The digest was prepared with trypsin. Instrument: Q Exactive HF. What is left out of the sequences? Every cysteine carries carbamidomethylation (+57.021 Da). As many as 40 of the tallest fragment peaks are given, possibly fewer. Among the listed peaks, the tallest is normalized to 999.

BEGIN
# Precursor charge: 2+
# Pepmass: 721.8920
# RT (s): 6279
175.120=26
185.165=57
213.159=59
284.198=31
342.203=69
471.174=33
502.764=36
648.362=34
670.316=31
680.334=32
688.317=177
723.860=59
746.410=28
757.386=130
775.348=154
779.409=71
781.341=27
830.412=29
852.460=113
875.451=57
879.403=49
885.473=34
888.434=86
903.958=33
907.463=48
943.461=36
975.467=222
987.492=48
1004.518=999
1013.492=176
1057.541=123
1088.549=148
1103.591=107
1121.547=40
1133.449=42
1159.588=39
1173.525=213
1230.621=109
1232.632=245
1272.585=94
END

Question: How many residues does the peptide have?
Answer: The peptide has 14 residues.

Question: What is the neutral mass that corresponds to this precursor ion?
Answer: The expression (m/z − 1.00728) × 2 evaluates to 1441.769 Da.

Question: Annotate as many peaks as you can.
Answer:
ion	m/z
y6+	688.317
y7+	775.348
y8+	888.434
y9+	975.467
y10+	1088.549
y11+	1159.588
y12+	1230.621
b2+	213.159
b3+	284.198
a2+	185.165
int(PEED)	471.174

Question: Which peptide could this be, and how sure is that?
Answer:
1. VIAALSLSPEEDAK [99%]

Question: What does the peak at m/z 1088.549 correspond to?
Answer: m/z 1088.549 = y10+; the last 10 residues (LSLSPEEDAK), charge 1+.

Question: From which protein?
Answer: poly(ADP-ribose) glycohydrolase (BN1205_071960, V4ZDB7, Toxoplasma gondii), residues 885 to 898.

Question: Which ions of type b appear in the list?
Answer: b2 and b3.

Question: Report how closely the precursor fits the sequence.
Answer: From the calculated m/z, 721.8905, an error of +2.1 ppm follows.